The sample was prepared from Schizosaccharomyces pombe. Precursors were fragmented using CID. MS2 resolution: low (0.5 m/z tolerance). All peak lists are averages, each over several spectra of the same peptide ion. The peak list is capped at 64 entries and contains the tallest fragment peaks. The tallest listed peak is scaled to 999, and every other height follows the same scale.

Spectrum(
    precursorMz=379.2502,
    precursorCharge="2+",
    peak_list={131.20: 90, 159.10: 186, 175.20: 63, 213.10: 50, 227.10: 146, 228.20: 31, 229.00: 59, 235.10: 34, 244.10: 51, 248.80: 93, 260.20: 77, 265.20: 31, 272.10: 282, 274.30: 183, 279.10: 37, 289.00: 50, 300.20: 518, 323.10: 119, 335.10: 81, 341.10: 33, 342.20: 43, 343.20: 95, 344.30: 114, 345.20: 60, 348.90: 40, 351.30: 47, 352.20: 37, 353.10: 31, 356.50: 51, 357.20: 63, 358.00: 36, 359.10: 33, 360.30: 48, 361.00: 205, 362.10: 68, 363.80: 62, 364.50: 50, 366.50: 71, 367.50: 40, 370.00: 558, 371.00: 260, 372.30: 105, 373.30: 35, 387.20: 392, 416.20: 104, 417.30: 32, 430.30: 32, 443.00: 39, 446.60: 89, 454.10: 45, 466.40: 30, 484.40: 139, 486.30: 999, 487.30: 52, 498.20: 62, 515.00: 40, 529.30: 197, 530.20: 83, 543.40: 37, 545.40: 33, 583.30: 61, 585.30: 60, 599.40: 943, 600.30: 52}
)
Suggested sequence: SAIVLVR
Est. probability: 0.98
Alternative assignments: none
Theoretical neutral mass: 756.4858 Da
Share of listed intensity explained: 59%
Protein: Importin-alpha re-exporter (kap109, O13671)
Organism: Schizosaccharomyces pombe
Order not shown by the fragments: S1-A2
Annotated peaks: y4 at 486.30 | y5 at 599.40 | p-H2O 2+ at 370.00 | y5 2+ at 300.20 | y3 at 387.20 | b3 at 272.10 | b2 at 159.10 | y2 at 274.30 | b5 at 484.40 | a4 at 343.20 | a2 at 131.20 | y1 at 175.20 | b6 at 583.30 | y4 isotope at 487.30 | y5 isotope at 600.30 | a3 at 244.10